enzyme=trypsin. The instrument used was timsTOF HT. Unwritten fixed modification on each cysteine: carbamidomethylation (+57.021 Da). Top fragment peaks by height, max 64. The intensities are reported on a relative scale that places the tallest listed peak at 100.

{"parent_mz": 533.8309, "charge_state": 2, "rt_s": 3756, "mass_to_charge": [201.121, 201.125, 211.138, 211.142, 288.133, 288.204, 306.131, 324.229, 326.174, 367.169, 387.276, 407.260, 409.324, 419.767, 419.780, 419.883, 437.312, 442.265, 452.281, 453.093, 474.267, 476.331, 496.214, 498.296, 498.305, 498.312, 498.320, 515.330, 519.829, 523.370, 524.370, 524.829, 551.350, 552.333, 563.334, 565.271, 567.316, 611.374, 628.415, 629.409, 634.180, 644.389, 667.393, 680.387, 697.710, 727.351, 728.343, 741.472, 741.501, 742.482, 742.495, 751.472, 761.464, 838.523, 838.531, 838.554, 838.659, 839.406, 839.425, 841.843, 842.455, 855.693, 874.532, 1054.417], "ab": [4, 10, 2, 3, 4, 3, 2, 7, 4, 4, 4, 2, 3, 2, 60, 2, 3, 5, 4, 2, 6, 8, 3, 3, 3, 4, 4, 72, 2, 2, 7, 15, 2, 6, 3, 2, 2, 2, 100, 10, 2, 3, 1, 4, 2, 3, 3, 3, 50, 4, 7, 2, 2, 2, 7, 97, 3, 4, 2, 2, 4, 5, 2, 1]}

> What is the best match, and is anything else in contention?
DLPLLQVLR
P(correct): 99%
Lower-ranked matches: nothing close

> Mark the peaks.
201.13 (a2); 288.20 (y2); 324.23 (LPL internal); 326.17 (b3); 387.28 (y3); 419.78 (y7^2); 437.31 (LPLL internal); 498.31 (y4-17); 515.33 (y4); 524.83 (p-18^2); 552.33 (b5); 628.42 (y5); 741.50 (y6); 761.46 (b7-18); 838.55 (y7); 874.53 (b8-18)